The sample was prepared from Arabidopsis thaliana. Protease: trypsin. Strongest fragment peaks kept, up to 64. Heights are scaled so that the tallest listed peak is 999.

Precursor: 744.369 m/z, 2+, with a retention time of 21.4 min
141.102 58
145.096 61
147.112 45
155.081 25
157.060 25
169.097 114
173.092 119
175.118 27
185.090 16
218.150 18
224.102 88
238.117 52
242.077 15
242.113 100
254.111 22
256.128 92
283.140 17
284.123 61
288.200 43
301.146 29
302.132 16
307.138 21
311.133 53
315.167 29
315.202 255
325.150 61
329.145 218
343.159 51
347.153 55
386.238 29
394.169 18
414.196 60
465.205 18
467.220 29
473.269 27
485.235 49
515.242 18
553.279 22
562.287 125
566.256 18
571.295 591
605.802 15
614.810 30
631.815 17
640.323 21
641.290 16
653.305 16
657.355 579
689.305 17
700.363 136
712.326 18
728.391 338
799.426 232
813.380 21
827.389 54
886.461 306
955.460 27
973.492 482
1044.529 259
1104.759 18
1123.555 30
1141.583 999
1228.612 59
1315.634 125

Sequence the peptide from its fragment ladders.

For the precursor at m/z 744.369 in charge state 2+, the neutral mass is 1486.723 Da.

y ions in order from the C-terminus, measured from water plus a proton (19.018):
y1 147.112: +128.094 = K
y2 218.150: +71.038 = A
y3 315.202: +97.052 = P
y4 386.238: +71.036 = A
y5 473.269: +87.031 = S
y7 657.355: +184.086 = maybe P + S; order not shown
y8 728.391: +71.036 = A
y9 799.426: +71.035 = A
y10 886.461: +87.035 = S
y11 973.492: +87.031 = S
y12 1044.529: +71.037 = A
y13 1141.583: +97.054 = P
y14 1228.612: +87.029 = S
y15 1315.634: +87.022 = S
What remains between the final y ion and the whole peptide (MH+)? 172.10 = maybe A + T; order not shown

b ions: N-terminus first, starting mass one proton (1.007):
b2 173.092: +172.085 = maybe A + T; order not shown
b4 347.153: +174.061 = maybe A + C, or S + S; order not shown
b6 515.242: +168.089 = maybe A + P; order not shown
b8 689.305: +174.063 = maybe A + C, or S + S; order not shown

Combined: <172.085>SSPASSAA<184.086>SAPAK. These steps give only the mass of each gap.

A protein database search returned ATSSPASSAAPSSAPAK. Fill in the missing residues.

172.085: AT, 172.085 by calculation
184.086: PS, 184.085 by calculation
Total: 1486.726 Da calculated, 1486.723 Da from the precursor.

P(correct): 99%
Marked peaks: 141.102: internal PA-CO, 145.096: a2+, 147.112: y1+, 155.081: b2-H2O+, 169.097: internal PA, 173.092: b2+, 185.090: internal SP, 218.150: y2+, 238.117: internal SPA-H2O, 242.113: b3-H2O+, 256.128: internal SPA, 315.202: y3+, 329.145: b4-H2O+, 343.159: internal SSPA, 347.153: b4+, 386.238: y4+, 414.196: internal PASSA, 473.269: y5+, 485.235: internal PASSAA, 515.242: b6+, 562.287: y13-H2O++, 571.295: y13++, 605.802: y14-H2O++, 614.810: y14++, 640.323: y7-NH3+, 657.355: y7+, 689.305: b8+, 728.391: y8+, 799.426: y9+, 813.380: b10-H2O+, 886.461: y10+, 973.492: y11+, 1044.529: y12+, 1123.555: y13-H2O+, 1141.583: y13+, 1228.612: y14+, 1315.634: y15+